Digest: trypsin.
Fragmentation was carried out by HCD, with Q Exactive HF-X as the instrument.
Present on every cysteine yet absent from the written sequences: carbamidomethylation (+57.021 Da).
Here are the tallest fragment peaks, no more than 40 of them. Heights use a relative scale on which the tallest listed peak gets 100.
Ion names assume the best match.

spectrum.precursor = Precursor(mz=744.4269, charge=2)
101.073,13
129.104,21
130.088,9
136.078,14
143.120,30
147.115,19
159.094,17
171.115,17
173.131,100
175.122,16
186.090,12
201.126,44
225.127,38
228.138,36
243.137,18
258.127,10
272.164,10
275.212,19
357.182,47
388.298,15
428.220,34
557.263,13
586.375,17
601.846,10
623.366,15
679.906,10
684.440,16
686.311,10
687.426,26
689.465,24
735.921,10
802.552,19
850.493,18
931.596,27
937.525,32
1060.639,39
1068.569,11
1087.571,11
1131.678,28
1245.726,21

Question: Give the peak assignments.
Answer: 129.104 -> y1-H2O, 130.088 -> y1-NH3, 147.115 -> y1, 173.131 -> internal IS-CO, 186.090 -> internal NA, 201.126 -> internal IS, 225.127 -> b2-H2O, 228.138 -> internal IN, 243.137 -> b2, 275.212 -> y2, 357.182 -> b3, 388.298 -> y3, 428.220 -> b4, 557.263 -> b5, 623.366 -> y11++, 679.906 -> y12++, 686.311 -> b6, 689.465 -> y6, 735.921 -> p-NH3++, 802.552 -> y7, 931.596 -> y8, 1060.639 -> y9, 1131.678 -> y10, 1245.726 -> y11

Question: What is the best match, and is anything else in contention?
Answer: (ac)-SINAEEISTIIKK 0.90

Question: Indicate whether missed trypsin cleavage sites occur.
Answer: After K12; 1 in total.